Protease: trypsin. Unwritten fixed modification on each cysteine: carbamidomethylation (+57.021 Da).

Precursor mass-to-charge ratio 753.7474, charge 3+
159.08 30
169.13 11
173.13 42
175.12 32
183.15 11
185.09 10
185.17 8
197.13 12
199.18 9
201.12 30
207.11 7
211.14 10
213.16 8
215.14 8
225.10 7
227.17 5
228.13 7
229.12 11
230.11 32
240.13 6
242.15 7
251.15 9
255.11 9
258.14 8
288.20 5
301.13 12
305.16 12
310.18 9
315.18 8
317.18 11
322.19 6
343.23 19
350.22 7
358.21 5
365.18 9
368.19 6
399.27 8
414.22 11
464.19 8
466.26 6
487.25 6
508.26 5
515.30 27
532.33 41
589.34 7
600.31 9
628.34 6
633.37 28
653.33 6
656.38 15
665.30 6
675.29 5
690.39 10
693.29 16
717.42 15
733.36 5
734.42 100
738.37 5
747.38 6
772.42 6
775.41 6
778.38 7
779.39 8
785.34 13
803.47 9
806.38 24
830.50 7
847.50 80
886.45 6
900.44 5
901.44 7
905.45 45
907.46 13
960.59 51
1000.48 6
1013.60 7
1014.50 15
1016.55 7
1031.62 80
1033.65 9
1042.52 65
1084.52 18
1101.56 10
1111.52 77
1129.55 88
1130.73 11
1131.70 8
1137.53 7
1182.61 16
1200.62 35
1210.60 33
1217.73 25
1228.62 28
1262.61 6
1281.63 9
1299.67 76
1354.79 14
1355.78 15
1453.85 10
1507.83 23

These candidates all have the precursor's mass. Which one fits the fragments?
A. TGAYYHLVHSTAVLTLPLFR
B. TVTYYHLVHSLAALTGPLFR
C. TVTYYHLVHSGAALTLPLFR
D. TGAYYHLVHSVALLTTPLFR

Answer: D
Matched b and y ions: 13 for A, 7 for B, 4 for C and 20 for D.

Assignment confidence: firm, 99%
Fragment assignments:
- y1, 175.12
- y2, 322.19
- y4, 532.33
- y5, 633.37
- y6, 734.42
- y7, 847.50
- y8, 960.59
- y9, 1031.62
- y11, 1217.73
- y12, 1354.79
- y13, 1453.85
- b2, 159.08
- b3, 230.11
- b6, 693.29
- b7, 806.38
- b8, 905.45
- b9, 1042.52
- b10, 1129.55
- b11, 1228.62
- b12, 1299.67
- y2-NH3, 305.16
- y4-NH3, 515.30
- y9-H2O, 1013.60
- b6-H2O, 675.29
- b10-H2O, 1111.52
- b11-H2O, 1210.60
- b12-H2O, 1281.63
- b14-H2O, 1507.83
- a6, 665.30
- a10, 1101.56
- a11, 1200.62
- internal PL-CO, 183.15
- internal LV-CO, 185.17
- internal LT-H2O, 197.13
- internal LL-CO, 199.18
- internal PL, 211.14
- internal LV, 213.16
- internal LT, 215.14
- internal HS, 225.10
- internal LL, 227.17
- internal SVA-H2O, 240.13
- internal HL, 251.15
- internal SVA, 258.14
- internal YH, 301.13
- internal HLV, 350.22
- internal PLF, 358.21
- internal YHL, 414.22